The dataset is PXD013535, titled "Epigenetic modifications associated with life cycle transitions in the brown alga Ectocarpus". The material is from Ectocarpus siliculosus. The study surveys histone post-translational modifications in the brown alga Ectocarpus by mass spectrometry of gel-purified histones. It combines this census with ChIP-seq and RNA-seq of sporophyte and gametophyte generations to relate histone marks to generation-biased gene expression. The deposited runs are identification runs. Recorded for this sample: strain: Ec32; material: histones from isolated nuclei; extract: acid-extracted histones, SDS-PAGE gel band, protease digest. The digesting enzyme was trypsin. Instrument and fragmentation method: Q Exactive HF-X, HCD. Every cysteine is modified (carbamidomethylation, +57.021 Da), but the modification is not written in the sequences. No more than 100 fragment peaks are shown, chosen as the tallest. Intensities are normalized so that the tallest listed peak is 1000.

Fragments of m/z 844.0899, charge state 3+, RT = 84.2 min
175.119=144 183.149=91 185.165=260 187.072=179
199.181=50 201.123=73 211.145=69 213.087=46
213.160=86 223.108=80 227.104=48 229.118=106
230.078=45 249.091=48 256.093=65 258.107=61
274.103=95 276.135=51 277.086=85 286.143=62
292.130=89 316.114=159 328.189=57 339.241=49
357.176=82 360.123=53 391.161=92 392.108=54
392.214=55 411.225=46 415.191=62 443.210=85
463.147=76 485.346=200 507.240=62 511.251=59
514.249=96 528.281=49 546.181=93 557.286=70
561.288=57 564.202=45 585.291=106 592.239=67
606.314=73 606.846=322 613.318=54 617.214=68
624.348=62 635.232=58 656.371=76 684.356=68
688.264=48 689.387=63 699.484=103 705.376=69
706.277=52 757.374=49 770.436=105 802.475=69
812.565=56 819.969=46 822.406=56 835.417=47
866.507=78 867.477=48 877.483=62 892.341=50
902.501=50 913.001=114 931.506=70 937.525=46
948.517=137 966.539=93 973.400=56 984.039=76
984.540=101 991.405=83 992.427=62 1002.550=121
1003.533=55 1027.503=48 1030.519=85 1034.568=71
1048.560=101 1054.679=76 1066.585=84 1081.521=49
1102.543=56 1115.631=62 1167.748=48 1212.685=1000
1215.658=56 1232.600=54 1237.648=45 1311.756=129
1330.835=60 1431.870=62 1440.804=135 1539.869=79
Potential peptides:
1. ADEM(+15.99)TAAADVVEVPLAELKDVAEK (0.99)
Theoretical neutral mass: 2529.2520 Da
Mass error: -1.6 ppm
Bonds covered: 18 of 23
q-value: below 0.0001
Residues whose order the peaks leave open: A1-D2, D20-K24
Peaks accounted for: 183.149 internal PL-CO; 187.072 b2+; 201.123 internal VE-CO; 211.145 internal PL; 229.118 internal VE; 249.091 internal M(+15.99)T; 258.107 internal AAD; 277.086 internal EM(+15.99); 316.114 b3+; 328.189 internal VVE; 357.176 internal AADV; 411.225 internal PLAE; 463.147 b4+; 546.181 b5-H2O+; 561.288 y5+; 564.202 b5+; 606.846 y11++; 617.214 b6-H2O+; 635.232 b6+; 656.371 y12++; 688.264 b7-H2O+; 689.387 y6+; 706.277 b7+; 770.436 y14++; 802.475 y7+; 819.969 y15++; 877.483 y16++; 892.341 b9+; 913.001 y17++; 931.506 y8+; 948.517 y18++; 973.400 b10-H2O+; 984.039 y19++; 984.540 y9-H2O+; 991.405 b10+; 1002.550 y9+; 1034.568 y20++; 1115.631 y10+; 1212.685 y11+; 1311.756 y12+; 1440.804 y13+; 1539.869 y14+
Likely also present: ADSYFQQNFTYLNQITLPLKK (3+), giving 274.103 b3+; 485.346 y4+; 812.565 y7+; 1167.748 y10+